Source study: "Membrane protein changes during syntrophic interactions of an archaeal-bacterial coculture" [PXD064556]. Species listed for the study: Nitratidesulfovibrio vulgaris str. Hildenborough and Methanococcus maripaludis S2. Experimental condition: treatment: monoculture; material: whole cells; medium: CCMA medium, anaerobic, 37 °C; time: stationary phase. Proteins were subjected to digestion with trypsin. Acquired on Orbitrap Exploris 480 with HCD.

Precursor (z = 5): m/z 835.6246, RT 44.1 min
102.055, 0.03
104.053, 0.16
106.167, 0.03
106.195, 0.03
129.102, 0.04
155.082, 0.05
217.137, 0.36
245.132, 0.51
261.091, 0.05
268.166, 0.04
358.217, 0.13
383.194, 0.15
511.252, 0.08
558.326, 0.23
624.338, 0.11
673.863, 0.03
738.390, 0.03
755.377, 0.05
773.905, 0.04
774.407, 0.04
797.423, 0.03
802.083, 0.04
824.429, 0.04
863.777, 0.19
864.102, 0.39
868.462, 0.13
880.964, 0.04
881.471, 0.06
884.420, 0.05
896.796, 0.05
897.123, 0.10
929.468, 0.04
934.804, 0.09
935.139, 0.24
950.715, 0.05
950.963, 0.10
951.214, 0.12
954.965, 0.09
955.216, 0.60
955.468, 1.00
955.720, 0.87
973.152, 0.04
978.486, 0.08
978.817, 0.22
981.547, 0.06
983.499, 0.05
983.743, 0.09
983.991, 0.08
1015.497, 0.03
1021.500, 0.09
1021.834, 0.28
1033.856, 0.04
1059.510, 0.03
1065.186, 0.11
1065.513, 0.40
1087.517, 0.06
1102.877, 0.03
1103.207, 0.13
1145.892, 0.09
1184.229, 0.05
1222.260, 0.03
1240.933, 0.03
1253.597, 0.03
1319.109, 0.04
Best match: MLIPGLDGAIMEMNVGEERELDLTAENAFGKRDPSQVK
Conf.: strong, 90%
Lower-ranked matches: nothing close
PTMs: none
Protein's organism: Methanococcus maripaludis
Neutral mass: 4173.087 Da
Peak annotations: E immonium = 102.055, M immonium = 104.053, y1-H2O = 129.102, a2 = 217.137, b2 = 245.132, IPG internal = 268.166, b3 = 358.217, PGLD internal = 383.194, PGLDGA internal = 511.252, y5 = 558.326, y12²⁺ = 673.863, y13²⁺ = 738.390, y14²⁺ = 773.905, y14²⁺ isotope = 774.407, b8 = 797.423, y15²⁺ = 824.429, y23³⁺ = 863.777, b9 = 868.462, y16²⁺ = 880.964, y16²⁺ isotope = 881.471, y24³⁺ = 896.796, y24³⁺ isotope = 897.123, y17-H2O²⁺ = 929.468, y25³⁺ = 934.804, y25³⁺ isotope = 935.139, y26³⁺ = 978.486, y26³⁺ isotope = 978.817, b10 = 981.547, y27³⁺ = 1021.500, y27³⁺ isotope = 1021.834, y28³⁺ = 1065.186, y29³⁺ = 1102.877